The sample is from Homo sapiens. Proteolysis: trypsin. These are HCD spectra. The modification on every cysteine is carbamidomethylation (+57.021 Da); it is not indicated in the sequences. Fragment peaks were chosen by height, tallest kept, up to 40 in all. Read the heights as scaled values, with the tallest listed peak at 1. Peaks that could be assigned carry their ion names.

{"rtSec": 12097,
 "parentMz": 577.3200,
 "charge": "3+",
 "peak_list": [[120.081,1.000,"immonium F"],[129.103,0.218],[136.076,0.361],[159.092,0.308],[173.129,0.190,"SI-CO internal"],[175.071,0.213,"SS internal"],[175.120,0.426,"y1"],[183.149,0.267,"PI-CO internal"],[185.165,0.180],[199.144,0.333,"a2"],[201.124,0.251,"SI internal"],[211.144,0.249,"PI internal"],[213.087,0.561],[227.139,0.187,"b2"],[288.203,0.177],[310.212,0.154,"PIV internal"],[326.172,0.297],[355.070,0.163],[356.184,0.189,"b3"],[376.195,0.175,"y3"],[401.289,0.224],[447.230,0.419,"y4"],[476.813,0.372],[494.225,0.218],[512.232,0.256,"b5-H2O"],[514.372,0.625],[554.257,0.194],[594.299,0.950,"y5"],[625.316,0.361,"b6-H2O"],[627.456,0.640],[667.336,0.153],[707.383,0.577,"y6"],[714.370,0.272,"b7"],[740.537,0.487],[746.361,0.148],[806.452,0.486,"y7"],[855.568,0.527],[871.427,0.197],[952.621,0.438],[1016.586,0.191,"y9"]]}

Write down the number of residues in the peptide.
It has 16 residues.

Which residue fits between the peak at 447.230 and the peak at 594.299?
The interval measures 147.069 and matches phenylalanine (F), residue mass 147.068.

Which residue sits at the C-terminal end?
Arginine (R).

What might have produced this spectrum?
[Acetyl]-ALESSIAPIVIFASNR (prob. 0.99)

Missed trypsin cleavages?
Zero.

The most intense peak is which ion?
What appears at m/z 120.081 is immonium F, namely the immonium ion of phenylalanine.

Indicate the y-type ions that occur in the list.
y1, y3, y4, y5, y6, y7 and y9.